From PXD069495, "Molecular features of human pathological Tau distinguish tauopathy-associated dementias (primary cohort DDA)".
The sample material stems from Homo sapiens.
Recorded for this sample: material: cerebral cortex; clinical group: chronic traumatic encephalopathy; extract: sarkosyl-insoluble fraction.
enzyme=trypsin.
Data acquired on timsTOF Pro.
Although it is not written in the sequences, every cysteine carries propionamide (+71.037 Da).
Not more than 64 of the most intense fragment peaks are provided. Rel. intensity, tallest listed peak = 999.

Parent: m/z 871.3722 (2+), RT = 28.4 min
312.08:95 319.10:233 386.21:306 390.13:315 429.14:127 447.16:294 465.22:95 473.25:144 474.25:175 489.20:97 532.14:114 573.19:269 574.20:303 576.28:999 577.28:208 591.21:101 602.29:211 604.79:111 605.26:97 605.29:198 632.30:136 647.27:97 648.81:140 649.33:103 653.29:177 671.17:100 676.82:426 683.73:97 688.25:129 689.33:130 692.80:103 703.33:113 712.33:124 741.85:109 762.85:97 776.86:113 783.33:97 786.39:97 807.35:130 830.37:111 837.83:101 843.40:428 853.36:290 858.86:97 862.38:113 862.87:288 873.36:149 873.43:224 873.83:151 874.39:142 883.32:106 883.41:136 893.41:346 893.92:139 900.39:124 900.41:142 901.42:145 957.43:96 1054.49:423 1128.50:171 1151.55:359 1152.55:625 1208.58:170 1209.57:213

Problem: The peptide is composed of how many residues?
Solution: The peptide is 18 residues long.

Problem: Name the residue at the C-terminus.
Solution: It is arginine (R).

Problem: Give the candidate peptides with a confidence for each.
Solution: (ac)-M(ox)EAGSGPPGGPGSESPNR (prob. 99%)

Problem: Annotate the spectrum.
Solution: 386.21 is y3 +PNR | 473.25 is y4 +S | 602.29 is y5 +E | 689.33 is y6 +S | 843.40 is y8 +PG | 900.41 is y9 +G | 957.43 is y10 +G | 1054.49 is y11 +P | 1151.55 is y12 +P | 576.28 is y12++ | 1208.58 is y13 +G | 604.79 is y13++ | 676.82 is y15++ +GS | 712.33 is y16++ +A | 776.86 is y17++ +E | 319.10 is b2 +(ac)-M(ox)E | 390.13 is b3 +A | 447.16 is b4 +G | 591.21 is b6 +SG | 688.25 is b7 +P | 883.41 is y9-NH3 | 703.33 is y16-H2O++ | 429.14 is b4-H2O | 573.19 is b6-H2O | 862.38 is precursor-H2O++ | 862.87 is precursor-NH3++ | 901.42 is y9 iso1